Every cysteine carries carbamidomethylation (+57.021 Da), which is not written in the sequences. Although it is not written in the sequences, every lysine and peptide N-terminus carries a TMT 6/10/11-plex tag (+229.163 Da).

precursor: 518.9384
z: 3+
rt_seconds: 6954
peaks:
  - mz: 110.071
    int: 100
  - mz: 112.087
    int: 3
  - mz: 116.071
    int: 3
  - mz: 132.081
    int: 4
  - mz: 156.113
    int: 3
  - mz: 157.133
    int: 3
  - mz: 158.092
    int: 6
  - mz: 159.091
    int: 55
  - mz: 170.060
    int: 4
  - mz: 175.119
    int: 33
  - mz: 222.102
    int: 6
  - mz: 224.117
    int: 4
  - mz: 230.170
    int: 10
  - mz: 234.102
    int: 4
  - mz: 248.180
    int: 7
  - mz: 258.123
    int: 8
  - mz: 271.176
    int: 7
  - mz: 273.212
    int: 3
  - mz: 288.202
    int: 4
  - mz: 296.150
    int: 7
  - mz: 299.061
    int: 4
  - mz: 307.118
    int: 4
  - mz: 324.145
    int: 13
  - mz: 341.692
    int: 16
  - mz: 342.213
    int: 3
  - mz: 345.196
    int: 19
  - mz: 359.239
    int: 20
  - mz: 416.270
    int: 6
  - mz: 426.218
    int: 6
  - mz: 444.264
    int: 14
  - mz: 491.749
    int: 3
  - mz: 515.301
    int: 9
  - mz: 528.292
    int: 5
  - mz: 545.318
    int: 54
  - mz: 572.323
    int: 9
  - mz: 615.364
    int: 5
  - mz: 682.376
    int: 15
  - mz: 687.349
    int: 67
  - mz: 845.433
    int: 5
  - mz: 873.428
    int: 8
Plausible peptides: {"DVAGDWHWALR": "confident"}
Formula: C69[13C]4H104N19[15N]O18; Theoretical neutral mass: 1553.7942 Da; Precursor mass error: -0.5 ppm; Matched intensity: 90%; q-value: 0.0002; Protein: Protein spinster homolog 1 (Spns1, Q8R0G7); Species: Mus musculus
Fragment matches:
110.071 imm H
687.349 b5
159.091 imm W
545.318 y4
175.119 y1
359.239 y3
345.196 b1
341.692 y5 2+
682.376 y5
444.264 b2
324.145 WH internal
230.170 cleaved tag
515.301 b3
572.323 b4
873.428 b6
258.123 WA internal
296.150 WH-CO internal
271.176 y2-NH3
158.092 y1-NH3
416.270 a2
426.218 y6-NH3 2+
845.433 a6
528.292 y4-NH3
288.202 y2
342.213 y3-NH3
112.087 imm R-NH3

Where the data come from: The biological material was derived from Mus musculus. Sample details: material: primary lung fibroblasts; tmt channels: control, hypoosmotic, hyperosmotic, low temperature, high temperature (duplicates) mixed in one run. Enzyme used for proteolysis: trypsin. Instrument: Q Exactive, HCD.